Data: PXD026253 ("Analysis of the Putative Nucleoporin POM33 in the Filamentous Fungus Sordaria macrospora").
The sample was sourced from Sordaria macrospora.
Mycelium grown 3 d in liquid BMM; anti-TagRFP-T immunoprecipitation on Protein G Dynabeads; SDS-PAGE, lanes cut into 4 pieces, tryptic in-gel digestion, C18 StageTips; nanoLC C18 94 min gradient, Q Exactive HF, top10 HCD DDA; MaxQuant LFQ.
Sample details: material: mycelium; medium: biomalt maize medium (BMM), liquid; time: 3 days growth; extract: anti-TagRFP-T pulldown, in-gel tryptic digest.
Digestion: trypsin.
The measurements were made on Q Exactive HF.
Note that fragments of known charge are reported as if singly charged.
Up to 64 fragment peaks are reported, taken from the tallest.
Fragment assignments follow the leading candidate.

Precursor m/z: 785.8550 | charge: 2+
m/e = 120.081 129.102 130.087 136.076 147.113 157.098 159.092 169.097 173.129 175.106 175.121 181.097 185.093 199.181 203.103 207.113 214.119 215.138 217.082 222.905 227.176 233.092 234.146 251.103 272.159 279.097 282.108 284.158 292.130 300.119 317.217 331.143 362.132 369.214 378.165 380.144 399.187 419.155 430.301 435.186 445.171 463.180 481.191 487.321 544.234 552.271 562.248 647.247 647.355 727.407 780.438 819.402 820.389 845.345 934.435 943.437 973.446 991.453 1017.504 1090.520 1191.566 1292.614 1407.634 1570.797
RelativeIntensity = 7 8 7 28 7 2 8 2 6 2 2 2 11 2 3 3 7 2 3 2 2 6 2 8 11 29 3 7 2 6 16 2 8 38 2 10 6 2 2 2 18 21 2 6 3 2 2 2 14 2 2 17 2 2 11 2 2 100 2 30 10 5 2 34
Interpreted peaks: 147.113 = y1; 317.217 = y3; 430.301 = y4; 487.321 = y5; 647.355 = y6; 819.402 = y8; 934.435 = y9; 991.453 = y10; 1090.520 = y11; 1191.566 = y12; 1292.614 = y13; 1407.634 = y14; 279.097 = b2; 380.144 = b3; 481.191 = b4; 129.102 = y1-H2O; 130.087 = y1-NH3; 973.446 = y10-H2O; 362.132 = b3-H2O; 463.180 = b4-H2O; 562.248 = b5-H2O; 251.103 = a2; 157.098 = VG internal; 175.106 = TT-CO internal; 185.093 = TT-H2O internal; 203.103 = TT internal; 217.082 = DT internal; 331.143 = C(+57.02)GI internal; 136.076 = immonium Y
Candidates, best first:
#1 YDTTVGDGDC(+57.02)GIGLK [99%]
Modifications: carbamidomethylation on C10
Theoretical neutral mass: 1569.6981 Da
Mass error: -1.7 ppm
Share of listed intensity explained: 64%
Bonds covered: 12 of 14
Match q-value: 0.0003
From protein: Dihydroxyacetone kinase (SMACR_02626, A0A8S9A4M4)
Residues: 437-451
Protein's organism: Sordaria macrospora